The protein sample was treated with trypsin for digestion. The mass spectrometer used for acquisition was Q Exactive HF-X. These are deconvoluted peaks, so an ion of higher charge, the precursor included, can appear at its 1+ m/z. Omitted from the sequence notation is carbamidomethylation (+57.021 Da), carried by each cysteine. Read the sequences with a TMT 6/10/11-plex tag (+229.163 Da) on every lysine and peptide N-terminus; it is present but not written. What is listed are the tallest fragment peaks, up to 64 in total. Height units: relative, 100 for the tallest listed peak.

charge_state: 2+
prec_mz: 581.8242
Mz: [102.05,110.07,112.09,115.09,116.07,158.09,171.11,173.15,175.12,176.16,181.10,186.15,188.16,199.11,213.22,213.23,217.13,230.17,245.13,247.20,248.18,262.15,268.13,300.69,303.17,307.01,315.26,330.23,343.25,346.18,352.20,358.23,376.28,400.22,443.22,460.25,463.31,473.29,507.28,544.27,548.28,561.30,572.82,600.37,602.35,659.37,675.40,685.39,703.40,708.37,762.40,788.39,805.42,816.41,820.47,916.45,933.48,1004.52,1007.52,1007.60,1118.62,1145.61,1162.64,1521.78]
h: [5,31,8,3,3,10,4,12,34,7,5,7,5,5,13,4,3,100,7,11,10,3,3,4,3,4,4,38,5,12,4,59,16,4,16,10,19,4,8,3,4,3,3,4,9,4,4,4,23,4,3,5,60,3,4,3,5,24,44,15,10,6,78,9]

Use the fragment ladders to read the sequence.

Precursor m/z 581.8242, charge 2+, neutral mass 1161.634 Da.

Stepping through the y ions from the C-terminus, beginning from water plus a proton (19.018):
y1 175.12: +156.10 = R
y2 262.15: +87.03 = S
y4 460.25: +198.10 = maybe P + T; order not shown
y5 561.30: +101.05 = T
y6 708.37: +147.07 = F
y7 805.42: +97.05 = P
Mass difference, last y ion to MH+: 357.22 = Q with the terminal +229.16

Series: b; read from: N-terminus; start: a proton (1.007):
b1 358.23: +357.22 = Q with the terminal +229.16
b3 602.35: +244.12 = maybe F + P, or L/I + M; order not shown
b4 703.40: +101.05 = T

So far the sequence reads QPFT[198.10]SR, with masses in place of the unread parts.

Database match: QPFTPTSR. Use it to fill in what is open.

198.10 Da is PT, whose residues add up to 198.100.
Total: 1161.635 Da calculated, 1161.634 Da from the precursor.

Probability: 0.99
Peak assignments:
- 230.17: cleaved tag
- 1162.64: precursor
- 805.42: y7
- 358.23: b1
- 330.23: a1
- 175.12: y1
- 703.40: b4
- 443.22: y4-NH3
- 346.18: y3-NH3
- 460.25: y4
- 158.09: y1-NH3
- 602.35: b3
- 112.09: imm R-NH3
- 245.13: y2-NH3
- 788.39: y7-NH3
- 708.37: y6
- 685.39: b4-H2O
- 675.40: a4
- 262.15: y2
- 572.82: precursor-H2O(2+)
- 561.30: y5
- 544.27: y5-NH3